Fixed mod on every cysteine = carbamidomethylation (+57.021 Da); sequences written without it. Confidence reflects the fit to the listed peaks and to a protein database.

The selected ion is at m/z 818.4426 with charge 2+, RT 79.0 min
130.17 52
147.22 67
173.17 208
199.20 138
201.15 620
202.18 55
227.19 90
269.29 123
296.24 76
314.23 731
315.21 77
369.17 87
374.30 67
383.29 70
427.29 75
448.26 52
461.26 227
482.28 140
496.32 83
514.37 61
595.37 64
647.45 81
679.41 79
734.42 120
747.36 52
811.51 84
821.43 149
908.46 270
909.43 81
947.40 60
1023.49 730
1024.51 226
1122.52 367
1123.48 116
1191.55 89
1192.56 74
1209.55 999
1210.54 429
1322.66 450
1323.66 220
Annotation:
130.17 y1-NH3
147.22 y1
173.17 a2
201.15 b2
296.24 b3-H2O
314.23 b3
374.30 y3
427.29 b4
461.26 y4
496.32 b5-H2O
514.37 b5
595.37 b6-H2O
647.45 y6
734.42 y7
821.43 y8
908.46 y9
909.43 y9 iso1
1023.49 y10
1024.51 y10 iso1
1122.52 y11
1123.48 y11 iso1
1191.55 y12-H2O
1209.55 y12
1210.54 y12 iso1
1322.66 y13
1323.66 y13 iso1
Putative peptide: SLIISVDSSSSVSNIK
Confidence in the match: 99%
Calculated monoisotopic mass: 1634.8727 Da | Precursor error: -1.2 ppm | Backbone bonds with an ion: 12 of 15 | Protein match: Apolipoprotein Bb, tandem duplicate 1 isoform X1 (apobb.1, A0A8M2B7H0) | Protein positions: 2767-2782 | Taxon: Danio rerio | Neutral mass: 1634.871 Da

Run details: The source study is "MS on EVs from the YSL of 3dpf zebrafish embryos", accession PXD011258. Species of origin: Danio rerio. Recorded for this sample: material: extracellular vesicles. Cleaved with trypsin. Instrument and fragmentation method: LTQ Orbitrap, HCD. Fragment tolerance: 0.5 m/z.